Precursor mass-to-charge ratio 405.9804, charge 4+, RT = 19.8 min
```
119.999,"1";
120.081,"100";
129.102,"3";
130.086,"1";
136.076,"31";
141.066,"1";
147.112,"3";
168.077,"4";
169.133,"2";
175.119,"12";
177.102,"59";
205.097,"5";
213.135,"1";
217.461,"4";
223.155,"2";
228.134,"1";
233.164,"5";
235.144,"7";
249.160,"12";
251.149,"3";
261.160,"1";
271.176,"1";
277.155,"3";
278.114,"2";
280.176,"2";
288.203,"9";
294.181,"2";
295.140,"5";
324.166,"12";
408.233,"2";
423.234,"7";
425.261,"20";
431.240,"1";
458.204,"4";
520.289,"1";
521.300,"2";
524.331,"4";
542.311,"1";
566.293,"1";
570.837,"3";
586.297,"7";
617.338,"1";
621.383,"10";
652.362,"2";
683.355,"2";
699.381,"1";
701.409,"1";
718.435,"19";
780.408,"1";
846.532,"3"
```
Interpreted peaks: [(175.119, "y1"), (288.203, "y2"), (425.261, "y3"), (213.135, "y3++"), (524.331, "y4"), (621.383, "y5"), (718.435, "y6"), (521.300, "y8++"), (570.837, "y9++"), (652.362, "y10++"), (205.097, "b2"), (271.176, "y2-NH3"), (408.233, "y3-NH3"), (701.409, "y6-NH3"), (177.102, "a2"), (223.155, "internal HI-CO"), (233.164, "internal FI-CO"), (249.160, "internal IY-CO"), (251.149, "internal HI"), (261.160, "internal FI"), (277.155, "internal IY"), (294.181, "internal PPV"), (324.166, "internal HK(cm)"), (423.234, "internal VHK(cm)"), (431.240, "internal PPVH"), (520.289, "internal VHK(cm)P"), (586.297, "internal YVHK(cm)"), (120.081, "imm F"), (136.076, "imm Y")]
Suggested sequence: GFIYVHK(cm)PPVHIR
Assignment confidence: 65%
Lower-ranked matches: another sequence or form, probability 35%
Measured neutral mass: 1619.892 Da

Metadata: The sample is from Mus musculus. The sample: strain: E14 embryonic stem cells; material: cells; treatment: bait: 3HA-Ssrp1; extract: anti-HA immunoprecipitation. Digestion protease: trypsin. The fragmentation method was HCD, and the measurements were made on Q Exactive.